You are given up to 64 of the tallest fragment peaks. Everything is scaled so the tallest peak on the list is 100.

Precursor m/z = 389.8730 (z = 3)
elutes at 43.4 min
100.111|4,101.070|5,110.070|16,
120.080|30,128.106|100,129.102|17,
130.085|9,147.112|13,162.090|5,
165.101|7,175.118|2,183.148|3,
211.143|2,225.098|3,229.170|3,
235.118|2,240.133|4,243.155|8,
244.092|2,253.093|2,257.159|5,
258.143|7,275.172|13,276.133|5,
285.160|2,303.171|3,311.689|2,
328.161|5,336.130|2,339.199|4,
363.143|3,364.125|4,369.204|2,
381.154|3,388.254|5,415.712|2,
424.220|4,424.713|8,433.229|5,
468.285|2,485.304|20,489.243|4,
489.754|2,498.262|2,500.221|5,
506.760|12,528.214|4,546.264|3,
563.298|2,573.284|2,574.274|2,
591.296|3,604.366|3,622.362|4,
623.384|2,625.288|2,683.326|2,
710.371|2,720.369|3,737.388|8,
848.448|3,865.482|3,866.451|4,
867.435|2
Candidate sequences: {"[Acetyl]-IFQDHPLQK": 0.99}
Theoretical neutral mass: 1166.6084 Da | Share of listed intensity explained: 80% | Bond coverage: 8 of 8 | Protein match: Band 3 anion transport protein (SLC4A1, P02730) | Protein's organism: Homo sapiens | Measured neutral mass: 1166.597 Da | Residues whose order the peaks leave open: none
Peaks accounted for:
100.111|4 (n/a),101.070|5 (immonium Q),110.070|16 (immonium H),
120.080|30 (immonium F),128.106|100 (a_1),129.102|17 (y_1-H2O),
130.085|9 (y_1-NH3),147.112|13 (y_1),162.090|5 (n/a),
165.101|7 (n/a),175.118|2 (n/a),183.148|3 (internal PL-CO),
211.143|2 (internal PL),225.098|3 (internal DH-CO),229.170|3 (n/a),
235.118|2 (internal HP),240.133|4 (n/a),243.155|8 (y_4 2+),
244.092|2 (internal QD),253.093|2 (internal DH),257.159|5 (y_2-H2O),
258.143|7 (y_2-NH3),275.172|13 (y_2),276.133|5 (internal FQ),
285.160|2 (b_2-H2O),303.171|3 (b_2),311.689|2 (y_5 2+),
328.161|5 (n/a),336.130|2 (n/a),339.199|4 (internal PLQ),
363.143|3 (n/a),364.125|4 (n/a),369.204|2 (y_6 2+),
381.154|3 (n/a),388.254|5 (y_3),415.712|2 (n/a),
424.220|4 (y_7-H2O 2+),424.713|8 (y_7-NH3 2+),433.229|5 (y_7 2+),
468.285|2 (y_4-NH3),485.304|20 (y_4),489.243|4 (n/a),
489.754|2 (n/a),498.262|2 (n/a),500.221|5 (n/a),
506.760|12 (y_8 2+),528.214|4 (internal FQDH),546.264|3 (b_4),
563.298|2 (n/a),573.284|2 (n/a),574.274|2 (n/a),
591.296|3 (n/a),604.366|3 (n/a),622.362|4 (y_5),
623.384|2 (n/a),625.288|2 (n/a),683.326|2 (b_5),
710.371|2 (n/a),720.369|3 (y_6-NH3),737.388|8 (y_6),
848.448|3 (n/a),865.482|3 (n/a),866.451|4 (n/a),
867.435|2 (n/a)

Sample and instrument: The sample analysed here came from Homo sapiens. Protein cleavage by trypsin. Which fragmentation method? HCD.